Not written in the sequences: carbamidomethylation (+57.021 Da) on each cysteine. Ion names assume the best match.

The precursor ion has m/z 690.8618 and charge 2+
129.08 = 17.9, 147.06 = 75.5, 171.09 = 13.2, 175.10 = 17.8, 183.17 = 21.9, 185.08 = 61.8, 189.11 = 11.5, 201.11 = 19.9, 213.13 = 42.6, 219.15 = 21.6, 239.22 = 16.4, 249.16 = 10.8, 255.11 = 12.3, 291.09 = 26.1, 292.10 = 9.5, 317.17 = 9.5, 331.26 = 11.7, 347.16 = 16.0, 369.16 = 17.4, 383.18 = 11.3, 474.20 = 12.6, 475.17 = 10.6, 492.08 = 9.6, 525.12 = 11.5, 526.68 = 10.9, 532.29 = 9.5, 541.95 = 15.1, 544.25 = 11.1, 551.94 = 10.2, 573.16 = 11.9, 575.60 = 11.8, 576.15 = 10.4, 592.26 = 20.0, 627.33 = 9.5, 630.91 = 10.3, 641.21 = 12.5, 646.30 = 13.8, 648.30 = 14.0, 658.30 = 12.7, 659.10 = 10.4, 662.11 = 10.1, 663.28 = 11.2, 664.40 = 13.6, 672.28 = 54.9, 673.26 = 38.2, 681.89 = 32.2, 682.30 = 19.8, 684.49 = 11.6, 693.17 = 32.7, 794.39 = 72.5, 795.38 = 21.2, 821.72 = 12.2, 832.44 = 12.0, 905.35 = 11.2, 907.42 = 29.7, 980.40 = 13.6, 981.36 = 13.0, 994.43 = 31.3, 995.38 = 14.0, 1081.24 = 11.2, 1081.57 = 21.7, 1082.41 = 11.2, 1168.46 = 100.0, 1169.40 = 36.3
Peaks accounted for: 1168.46 = y11, 794.39 = y7, 185.08 = a2, 213.13 = b2, 1169.40 = y11 isotope, 693.17 = y6, 681.89 = precursor-H2O++, 994.43 = y9, 907.42 = y8, 1081.57 = y10, 795.38 = y7 isotope, 592.26 = y5, 175.10 = y1, 369.16 = b4-H2O, 347.16 = y6++, 995.38 = y9 isotope, 474.20 = b5, 1082.41 = y10 isotope
Candidates, best first:
#1 VLSSSLTTGCSLR, probability 0.99
Formula: C56H101N17O21S
Matched intensity: 45%
Protein: N-alpha-acetyltransferase 30 (Naa30, B7ZWG0)

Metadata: Taxonomy: Mus musculus. Proteins were proteolysed with trypsin. The spectra come from Orbitrap Fusion Lumos, and fragmentation was by HCD. The fragment scans are low resolution (about ±0.5 m/z).